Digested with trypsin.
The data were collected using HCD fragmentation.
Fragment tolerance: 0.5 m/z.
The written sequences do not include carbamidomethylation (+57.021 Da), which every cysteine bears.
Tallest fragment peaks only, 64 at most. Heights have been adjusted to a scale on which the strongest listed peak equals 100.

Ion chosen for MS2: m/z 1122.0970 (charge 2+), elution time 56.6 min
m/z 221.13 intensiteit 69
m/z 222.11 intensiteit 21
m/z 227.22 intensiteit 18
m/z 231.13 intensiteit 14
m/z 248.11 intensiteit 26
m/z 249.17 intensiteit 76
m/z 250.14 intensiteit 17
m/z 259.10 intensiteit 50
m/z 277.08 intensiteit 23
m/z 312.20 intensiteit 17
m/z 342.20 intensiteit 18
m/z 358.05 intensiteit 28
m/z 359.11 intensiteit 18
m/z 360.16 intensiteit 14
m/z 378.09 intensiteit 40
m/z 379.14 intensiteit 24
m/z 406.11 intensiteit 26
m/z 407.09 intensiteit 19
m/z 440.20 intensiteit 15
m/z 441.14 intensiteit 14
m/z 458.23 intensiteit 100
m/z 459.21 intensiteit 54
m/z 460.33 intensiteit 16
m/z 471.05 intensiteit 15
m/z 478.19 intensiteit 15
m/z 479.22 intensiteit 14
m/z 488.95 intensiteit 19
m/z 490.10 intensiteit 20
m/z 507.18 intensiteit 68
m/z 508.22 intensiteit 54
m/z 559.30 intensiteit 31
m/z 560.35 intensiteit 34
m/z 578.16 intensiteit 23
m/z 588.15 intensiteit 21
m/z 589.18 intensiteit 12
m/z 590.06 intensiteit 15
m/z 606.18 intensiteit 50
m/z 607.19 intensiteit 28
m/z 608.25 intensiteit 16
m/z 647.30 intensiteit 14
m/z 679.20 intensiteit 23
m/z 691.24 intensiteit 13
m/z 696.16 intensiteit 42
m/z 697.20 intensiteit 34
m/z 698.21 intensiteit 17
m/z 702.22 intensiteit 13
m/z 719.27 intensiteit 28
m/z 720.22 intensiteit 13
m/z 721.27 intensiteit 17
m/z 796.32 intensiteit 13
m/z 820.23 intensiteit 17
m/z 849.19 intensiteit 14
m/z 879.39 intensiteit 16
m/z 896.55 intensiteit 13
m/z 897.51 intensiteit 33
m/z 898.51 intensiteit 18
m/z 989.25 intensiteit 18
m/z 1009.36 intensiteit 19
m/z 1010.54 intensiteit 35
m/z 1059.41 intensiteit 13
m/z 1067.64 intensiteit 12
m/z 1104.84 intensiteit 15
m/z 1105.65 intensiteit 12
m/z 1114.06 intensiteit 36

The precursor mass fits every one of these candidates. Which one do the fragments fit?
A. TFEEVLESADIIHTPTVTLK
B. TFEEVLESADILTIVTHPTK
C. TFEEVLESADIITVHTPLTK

Answer: C
b and y ions matched: 9 for A, 9 for B and 12 for C.

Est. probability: 99%
Peak assignments:
| m/z | ion |
|---|---|
| 458.23 | y4 |
| 249.17 | b2 |
| 221.13 | a2 |
| 507.18 | b4 |
| 606.18 | b5 |
| 696.16 | y6 |
| 378.09 | b3 |
| 1114.06 | p-NH3++ |
| 559.30 | y5 |
| 719.27 | b6 |
| 248.11 | y2 |
| 578.16 | a5 |
| 588.15 | b5-H2O |
| 879.39 | y8-NH3 |
| 440.20 | y4-H2O |
| 231.13 | b2-H2O or y2-NH3 |
| 691.24 | a6 |
| 896.55 | y8 |
| 720.22 | b6 M+1 |